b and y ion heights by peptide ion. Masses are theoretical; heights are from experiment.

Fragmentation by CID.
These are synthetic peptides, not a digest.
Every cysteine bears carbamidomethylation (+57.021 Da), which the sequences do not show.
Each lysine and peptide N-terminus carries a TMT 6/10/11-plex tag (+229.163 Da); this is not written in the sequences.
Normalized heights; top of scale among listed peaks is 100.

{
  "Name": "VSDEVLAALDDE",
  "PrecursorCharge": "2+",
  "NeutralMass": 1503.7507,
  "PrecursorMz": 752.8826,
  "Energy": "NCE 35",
  "mz_array": [263.09,329.24,378.11,416.27,491.20,531.30,562.24,633.27,660.34,759.41,845.43,872.49,943.53,1014.57,1127.65,1176.53,1242.68,1357.70],
  "intensity_array": [8,2,14,2,53,4,49,31,14,18,4,48,81,100,34,1,8,1],
  "ann": ["y2","b1","y3","b2","y4","b3","y5","y6","b4","b5","y8","b6","b7","b8","b9","y11","b10","b11"]
}

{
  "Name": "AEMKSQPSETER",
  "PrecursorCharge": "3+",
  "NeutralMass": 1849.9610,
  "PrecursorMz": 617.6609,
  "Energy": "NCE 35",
  "mz_array": [175.12,267.63,301.21,304.16,311.15,359.67,405.21,423.70,430.25,459.78,467.22,503.29,534.25,561.29,567.32,621.28,645.85,659.37,711.37,718.34,723.89,774.41,775.89,838.93,918.55,933.43,1005.58,1133.64],
  "intensity_array": [5,4,9,5,1,24,24,3,30,21,9,42,12,21,100,1,5,24,49,51,57,26,21,75,4,11,7,4],
  "ann": ["y1","y4^2+","b1","y2","y5^2+","y6^2+","y3","y7^2+","b2","b4^2+","y8^2+","b5^2+","y4","b3","b6^2+","y5","y9^2+","b8^2+","y10^2+","y6","b9^2+","b10^2+","y11^2+","b11^2+","b4","y8","b5","b6"]
}

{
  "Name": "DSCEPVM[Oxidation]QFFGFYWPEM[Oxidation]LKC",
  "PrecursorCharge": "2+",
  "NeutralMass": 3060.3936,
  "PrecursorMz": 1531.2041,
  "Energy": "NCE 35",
  "mz_array": [536.31,592.26,649.39,721.30,796.43,818.36,861.91,917.42,1022.52,1064.46,1192.52,1208.60,1339.59,1371.66,1442.18,1486.65,1543.68,1575.75,1690.74,1722.82,1853.81,1869.89,1997.95],
  "intensity_array": [12,12,12,71,6,12,6,35,100,18,24,53,29,35,41,41,6,35,35,24,53,18,12],
  "ann": ["y2","b3","y3","b4","y4","b5","y11^2+","b6","y6","b7","b8","y7","b9","y8","b19^2+","b10","b11","y10","b12","y11","b13","y12","y13"]
}

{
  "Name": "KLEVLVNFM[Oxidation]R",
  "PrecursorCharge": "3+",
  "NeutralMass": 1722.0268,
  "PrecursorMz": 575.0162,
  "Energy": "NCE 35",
  "mz_array": [175.12,294.22,322.15,350.76,415.28,464.82,469.22,512.27,521.36,568.81,570.89,583.27,587.43,627.91,682.33,700.51,701.45,774.96,795.42,829.55,894.49,928.62,1023.53,1041.71,1136.61,1140.78],
  "intensity_array": [7,17,2,14,100,54,2,3,72,34,5,6,3,68,13,3,47,32,15,2,15,2,5,2,4,2],
  "ann": ["y1","b1^2+","y2","b2^2+","b3^2+","b4^2+","y3","y8^2+","b5^2+","y9^2+","b6^2+","y4","b1","b7^2+","y5","b2","b8^2+","b9^2+","y6","b3","y7","b4","y8","b5","y9","b6"]
}

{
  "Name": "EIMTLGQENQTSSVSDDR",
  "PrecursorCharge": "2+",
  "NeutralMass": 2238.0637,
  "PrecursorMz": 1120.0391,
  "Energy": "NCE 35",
  "mz_array": [359.21,405.17,472.30,492.20,591.27,603.34,678.31,704.39,711.81,765.34,817.47,818.87,866.39,874.49,884.39,940.94,994.44,1002.55,1108.49,1131.59,1237.53,1245.63,1365.59,1373.69,1422.61,1474.74,1535.69,1561.77,1636.74,1648.80,1747.87,1767.78,1834.91,1880.87,1949.93],
  "intensity_array": [28,1,39,13,5,51,17,67,1,19,50,13,21,27,1,1,8,36,22,22,23,17,14,20,100,16,33,7,33,5,9,29,2,17,36],
  "ann": ["b1","y3","b2","y4","y5","b3","y6","b4","y13^2+","y7","b5","y15^2+","y8","b6","y16^2+","y17^2+","y9","b7","y10","b8","y11","b9","y12","b10","y13","b11","y14","b12","y15","b13","b14","y16","b15","y17","b16"]
}

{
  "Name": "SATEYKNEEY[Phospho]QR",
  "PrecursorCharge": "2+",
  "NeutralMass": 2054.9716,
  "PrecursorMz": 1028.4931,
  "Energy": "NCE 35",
  "mz_array": [303.18,317.20,388.24,489.29,546.21,569.83,618.33,626.85,638.30,675.25,691.37,719.83,755.89,781.39,784.35,804.29,834.88,870.40,877.41,918.34,941.44,1138.65,1252.69,1275.59,1381.74,1438.66,1510.78,1567.70,1668.75,1739.78,1753.81,1881.87],
  "intensity_array": [4,15,24,27,62,5,100,4,3,43,14,15,12,34,2,7,35,35,17,90,90,77,70,31,91,75,83,9,18,10,8,42],
  "ann": ["y2","b1","b2","b3","y3","b6^2+","b4","b7^2+","y7^2+","y4","b8^2+","y8^2+","b9^2+","b5","y9^2+","y5","y10^2+","y11^2+","b10^2+","y6","b11^2+","b6","b7","y7","b8","y8","b9","y9","y10","y11","b10","b11"]
}